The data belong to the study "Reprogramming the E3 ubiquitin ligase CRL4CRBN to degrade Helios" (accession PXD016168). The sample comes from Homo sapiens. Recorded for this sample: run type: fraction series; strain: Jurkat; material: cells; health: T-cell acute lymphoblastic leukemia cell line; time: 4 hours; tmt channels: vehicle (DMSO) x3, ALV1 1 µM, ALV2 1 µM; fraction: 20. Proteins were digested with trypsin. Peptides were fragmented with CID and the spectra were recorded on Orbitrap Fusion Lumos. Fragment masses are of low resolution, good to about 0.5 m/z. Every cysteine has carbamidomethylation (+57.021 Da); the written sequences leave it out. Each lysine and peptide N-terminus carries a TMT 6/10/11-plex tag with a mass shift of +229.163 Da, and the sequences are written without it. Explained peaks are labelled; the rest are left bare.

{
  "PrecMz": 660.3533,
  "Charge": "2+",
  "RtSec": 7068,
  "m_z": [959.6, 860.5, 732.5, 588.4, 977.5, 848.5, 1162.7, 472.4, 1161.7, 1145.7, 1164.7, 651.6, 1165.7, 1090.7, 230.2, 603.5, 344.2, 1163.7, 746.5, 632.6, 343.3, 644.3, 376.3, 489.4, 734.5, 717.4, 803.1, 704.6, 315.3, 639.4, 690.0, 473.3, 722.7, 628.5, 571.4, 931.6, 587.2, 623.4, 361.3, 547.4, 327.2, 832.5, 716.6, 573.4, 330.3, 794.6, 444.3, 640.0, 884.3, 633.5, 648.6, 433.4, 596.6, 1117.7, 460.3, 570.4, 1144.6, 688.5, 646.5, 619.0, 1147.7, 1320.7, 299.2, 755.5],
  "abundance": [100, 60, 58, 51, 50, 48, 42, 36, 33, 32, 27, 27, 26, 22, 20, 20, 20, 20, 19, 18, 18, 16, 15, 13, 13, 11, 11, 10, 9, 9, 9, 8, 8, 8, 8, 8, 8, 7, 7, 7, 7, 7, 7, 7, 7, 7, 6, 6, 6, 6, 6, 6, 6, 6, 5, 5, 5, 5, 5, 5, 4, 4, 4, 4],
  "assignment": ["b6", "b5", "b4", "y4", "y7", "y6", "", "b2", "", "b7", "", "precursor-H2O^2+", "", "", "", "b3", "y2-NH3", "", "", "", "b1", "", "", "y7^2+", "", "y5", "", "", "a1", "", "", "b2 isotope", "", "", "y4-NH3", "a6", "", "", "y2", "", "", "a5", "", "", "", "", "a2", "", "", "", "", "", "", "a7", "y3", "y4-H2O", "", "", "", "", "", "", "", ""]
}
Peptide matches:
1) LEMEQVWR 99%
Modifications: only the fixed ones
Matched intensity: 57%
Bond coverage: 7 of 7
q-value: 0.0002
Neutral mass: 1318.692 Da
Residues whose order the peaks leave open: none